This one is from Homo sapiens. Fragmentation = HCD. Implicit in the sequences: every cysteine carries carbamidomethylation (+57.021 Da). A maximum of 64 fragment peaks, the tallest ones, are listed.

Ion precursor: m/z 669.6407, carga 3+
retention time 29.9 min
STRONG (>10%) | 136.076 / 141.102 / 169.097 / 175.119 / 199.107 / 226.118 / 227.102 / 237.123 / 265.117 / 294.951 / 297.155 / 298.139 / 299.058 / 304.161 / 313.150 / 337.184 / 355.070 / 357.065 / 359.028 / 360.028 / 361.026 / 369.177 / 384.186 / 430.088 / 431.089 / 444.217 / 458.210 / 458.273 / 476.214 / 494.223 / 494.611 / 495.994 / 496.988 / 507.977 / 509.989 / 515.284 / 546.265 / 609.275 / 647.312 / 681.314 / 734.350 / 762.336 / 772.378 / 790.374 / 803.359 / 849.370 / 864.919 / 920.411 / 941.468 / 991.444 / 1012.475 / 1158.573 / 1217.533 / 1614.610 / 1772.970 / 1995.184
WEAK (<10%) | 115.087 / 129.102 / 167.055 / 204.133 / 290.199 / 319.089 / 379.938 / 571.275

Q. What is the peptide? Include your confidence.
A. YTAASPQAPEAASN[Deamidated]TGNAER - almost certain

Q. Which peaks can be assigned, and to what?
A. y8 = 849.370 | y5 = 546.265 | y9 = 920.411 | y12^2 = 609.275 | y10 = 991.444 | internal-PE = 227.102 | internal-PQA = 297.155 | internal-PQ = 226.118 | y12 = 1217.533 | internal-APE = 298.139 | Y immonium = 136.076 | b8 = 790.374 | internal-PE-CO = 199.107 | y7 = 762.336 | y6 = 647.312 | y1 = 175.119 | a2 = 237.123 | b2 = 265.117 | internal-AP = 169.097 | b5 = 494.223 | b5-H2O = 476.214 | internal-APEA = 369.177 | internal-AP-CO = 141.102 | internal-SPQ = 313.150 | internal-ASPQ = 384.186 | y2 = 304.161

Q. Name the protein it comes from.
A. SH2 domain-containing protein 2A (SH2D2A, Q9NP31), residues 39 to 58.

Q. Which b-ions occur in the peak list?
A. b2, b5 and b8.

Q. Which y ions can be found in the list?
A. y1, y2, y5, y6, y7, y8, y9, y10 and y12.

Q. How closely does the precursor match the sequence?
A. The computed m/z is 669.6399; the error is therefore +1.3 ppm.